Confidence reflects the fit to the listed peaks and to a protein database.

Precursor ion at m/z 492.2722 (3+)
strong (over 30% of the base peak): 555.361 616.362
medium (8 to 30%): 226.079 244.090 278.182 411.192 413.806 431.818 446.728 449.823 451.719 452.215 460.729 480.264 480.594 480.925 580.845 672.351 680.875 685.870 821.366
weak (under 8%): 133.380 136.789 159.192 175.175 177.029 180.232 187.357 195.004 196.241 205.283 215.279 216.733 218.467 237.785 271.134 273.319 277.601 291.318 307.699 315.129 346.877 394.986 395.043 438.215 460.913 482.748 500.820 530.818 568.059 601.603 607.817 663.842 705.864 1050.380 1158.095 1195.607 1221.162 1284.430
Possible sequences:
1) NEATGGKYVPRAVL [90%]
Chemical formula: C65H107N19O20
Calculated monoisotopic mass: 1473.7940 Da
Error: +0.5 ppm
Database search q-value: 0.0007
Protein: Tubulin beta-4B chain (TUBB4B, P68371)
Protein positions: 52-65
Species: Homo sapiens
Precursor neutral mass: 1473.795 Da
Order not fixed by the main ion series: T4-Y8, P10-V13
Explained peaks: 226.079 is b2-H2O; 244.090 is b2; 278.182 is y5++; 315.129 is b3; 411.192 is b8++; 451.719 is b9-H2O++; 452.215 is b9-NH3++; 460.729 is b9++; 555.361 is y5; 580.845 is y11++; 616.362 is y12++; 663.842 is b13-NH3++; 672.351 is b13++; 680.875 is y13++; 821.366 is b8

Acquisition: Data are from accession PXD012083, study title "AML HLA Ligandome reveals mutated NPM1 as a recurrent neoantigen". Sample species: Homo sapiens. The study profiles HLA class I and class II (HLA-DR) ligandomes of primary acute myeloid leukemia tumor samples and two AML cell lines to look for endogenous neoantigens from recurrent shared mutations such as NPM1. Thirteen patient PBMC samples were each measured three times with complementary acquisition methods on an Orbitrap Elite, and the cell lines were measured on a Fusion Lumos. Sample details: material: peripheral blood mononuclear cells; clinical group: acute myeloid leukemia; extract: HLA-bound peptides (immunoprecipitation). Was there a digestion step? No, the peptides were measured without protease treatment. The technique used to fragment the peptides was CID.